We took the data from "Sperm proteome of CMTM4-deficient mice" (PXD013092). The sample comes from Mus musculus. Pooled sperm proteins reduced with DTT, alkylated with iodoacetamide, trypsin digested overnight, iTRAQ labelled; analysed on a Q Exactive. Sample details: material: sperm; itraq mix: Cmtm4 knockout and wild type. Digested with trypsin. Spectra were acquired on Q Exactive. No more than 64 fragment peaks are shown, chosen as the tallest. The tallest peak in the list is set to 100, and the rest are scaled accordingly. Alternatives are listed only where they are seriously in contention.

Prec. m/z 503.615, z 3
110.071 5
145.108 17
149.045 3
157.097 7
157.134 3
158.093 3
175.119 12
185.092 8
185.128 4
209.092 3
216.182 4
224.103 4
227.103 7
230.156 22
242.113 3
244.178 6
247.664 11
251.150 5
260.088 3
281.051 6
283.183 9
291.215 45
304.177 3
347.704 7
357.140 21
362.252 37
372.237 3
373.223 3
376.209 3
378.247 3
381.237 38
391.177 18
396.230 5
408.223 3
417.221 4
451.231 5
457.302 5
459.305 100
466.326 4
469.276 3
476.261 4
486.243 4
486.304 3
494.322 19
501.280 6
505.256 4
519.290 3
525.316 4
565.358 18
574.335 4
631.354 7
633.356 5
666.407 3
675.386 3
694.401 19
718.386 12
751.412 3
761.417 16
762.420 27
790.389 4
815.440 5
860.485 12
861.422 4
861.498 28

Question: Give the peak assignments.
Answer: 291.215: y1; 362.252: y2; 459.305: y3; 230.156: y3++; 574.335: y4; 631.354: y5; 718.386: y6; 815.440: y7; 408.223: y7++; 244.178: b1; 381.237: b2; 494.322: b3; 247.664: b3++; 565.358: b4; 283.183: b4++; 694.401: b5; 347.704: b5++; 396.230: b6++; 216.182: a1; 466.326: a3; 666.407: a5; 157.097: internal PS-CO; 157.134: internal LA-CO; 185.092: internal PS; 185.128: internal LA; 209.092: internal EP-H2O; 224.103: internal PSG-H2O; 227.103: internal EP; 242.113: internal PSG; 251.150: internal HL; 260.088: internal SGD; 357.140: internal PSGD; 451.231: internal HLAE; 110.071: Imm-H; 145.108: whole tag

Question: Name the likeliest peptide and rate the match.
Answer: [+144.1021]-VHLAEPSGDPAK[+144.1021]
Conf.: 0.99

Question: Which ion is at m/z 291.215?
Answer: m/z 291.215 is labelled y1, which refers to the last residue (K), charge 1+.